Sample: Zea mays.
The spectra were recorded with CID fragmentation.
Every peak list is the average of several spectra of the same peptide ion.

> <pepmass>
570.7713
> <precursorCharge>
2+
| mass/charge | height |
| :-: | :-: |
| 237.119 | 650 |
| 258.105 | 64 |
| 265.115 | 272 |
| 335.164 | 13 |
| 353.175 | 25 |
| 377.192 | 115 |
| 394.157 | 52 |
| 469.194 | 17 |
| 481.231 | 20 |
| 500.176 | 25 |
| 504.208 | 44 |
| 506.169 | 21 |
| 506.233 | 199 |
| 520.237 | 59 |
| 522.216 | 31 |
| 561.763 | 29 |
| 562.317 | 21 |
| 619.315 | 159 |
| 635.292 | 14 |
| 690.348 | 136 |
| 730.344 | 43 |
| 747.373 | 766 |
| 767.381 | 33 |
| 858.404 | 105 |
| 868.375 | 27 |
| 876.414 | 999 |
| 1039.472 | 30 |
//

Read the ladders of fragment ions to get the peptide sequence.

Neutral precursor mass: 1139.528 Da, from m/z 570.7713 at charge 2+.

y ladder from the C-terminus, baseline water + proton = 19.018:
y ion 377.192: +358.174 = a stretch that the mass alone does not identify
y ion 506.233: +129.041 = E
y ion 619.315: +113.082 = L/I
y ion 690.348: +71.033 = A
y ion 747.373: +57.025 = G
y ion 876.414: +129.041 = E
y ion 1039.472: +163.058 = Y
From the last y ion to the whole peptide (MH+): 101.06 = T

b ladder as read from the N-terminus, with a proton (1.007) as the base:
b2 265.115: +264.108 = possibly T + Y
b3 394.157: +129.042 = E
b ion 522.216: +128.059 = possibly Q, or A + G
b ion 635.292: +113.076 = L/I

The steps fix TYEGALE(358.174 Da), where a mass stands for residues that they leave open. Any L could be I.

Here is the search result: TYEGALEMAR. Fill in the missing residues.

358.174 = MAR (calculated 358.179)
Total: 1139.528 Da calculated, 1139.528 Da from the precursor.

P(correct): 0.99
Annotation: y8 (876.414), y7 (747.373), a2 (237.119), b2 (265.115), y4 (506.233), y5 (619.315), y6 (690.348), y3 (377.192), y8-H2O (858.404), int EGA (258.105), y9++ (520.237), b3 (394.157), b5-H2O (504.208), y7-NH3 (730.344), b5 (522.216), y9 (1039.472), precursor-H2O++ (561.763), b6 (635.292)